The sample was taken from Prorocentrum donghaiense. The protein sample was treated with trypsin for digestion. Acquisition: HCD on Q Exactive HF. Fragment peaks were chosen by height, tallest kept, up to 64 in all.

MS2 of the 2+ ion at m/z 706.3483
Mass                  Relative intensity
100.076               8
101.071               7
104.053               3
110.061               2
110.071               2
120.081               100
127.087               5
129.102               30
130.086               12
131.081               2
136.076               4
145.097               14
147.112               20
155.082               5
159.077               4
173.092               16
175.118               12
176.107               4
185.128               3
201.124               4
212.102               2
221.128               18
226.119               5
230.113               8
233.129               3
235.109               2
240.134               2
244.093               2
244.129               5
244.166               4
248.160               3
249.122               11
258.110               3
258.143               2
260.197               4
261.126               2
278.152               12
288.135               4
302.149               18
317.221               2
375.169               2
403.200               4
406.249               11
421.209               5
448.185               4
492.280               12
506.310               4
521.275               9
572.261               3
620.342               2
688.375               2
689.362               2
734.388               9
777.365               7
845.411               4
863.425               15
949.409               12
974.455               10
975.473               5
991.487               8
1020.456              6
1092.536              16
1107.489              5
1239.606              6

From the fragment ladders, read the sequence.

Since the precursor at m/z 706.3483 has charge 2+, its neutral mass is 1410.682 Da.

y series, reading in from the C-terminus, initial value water plus a proton (19.018):
y1 147.112: +128.094 = K
y2 278.152: +131.040 = M
y3 406.249: +128.097 = K
y4 521.275: +115.026 = D
y5 620.342: +99.067 = V
y6 734.388: +114.046 = N
y7 863.425: +129.037 = E
y8 991.487: +128.062 = Q
y9 1092.536: +101.049 = T
y10 1239.606: +147.070 = F
Mass difference, last y ion to MH+: 172.08 = a mass that would fit A + T

b fragments, read from the N-terminus, starting with one proton (1.007):
b2 173.092: +172.085 = a mass that would fit A + T
b4 421.209: +248.117 = a mass that would fit F + T

Result: [172.085]FTQENVDKMK, incomplete where a mass is shown.

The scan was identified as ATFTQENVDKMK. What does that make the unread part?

AT weighs 172.085, for the gap of 172.085.
Peptide mass: 1410.681 Da (calculated).

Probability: 99%
Marked peaks: 101.07 immonium Q | 104.05 immonium M | 120.08 immonium F | 129.10 y1-18 | 130.09 y1-17 | 145.10 a2 | 147.11 y1 | 155.08 b2-18 | 173.09 b2 | 212.10 int TQ-18 | 221.13 int TF-28 | 230.11 int TQ | 244.09 int EN | 244.13 int DK | 249.12 int TF | 258.11 int QE | 261.13 y2-17 | 278.15 y2 | 302.15 b3-18 | 375.17 int DKM | 403.20 b4-18 | 406.25 y3 | 421.21 b4 | 521.28 y4 | 620.34 y5 | 734.39 y6 | 845.41 y7-18 | 863.43 y7 | 974.46 y8-17 | 991.49 y8 | 1092.54 y9 | 1239.61 y10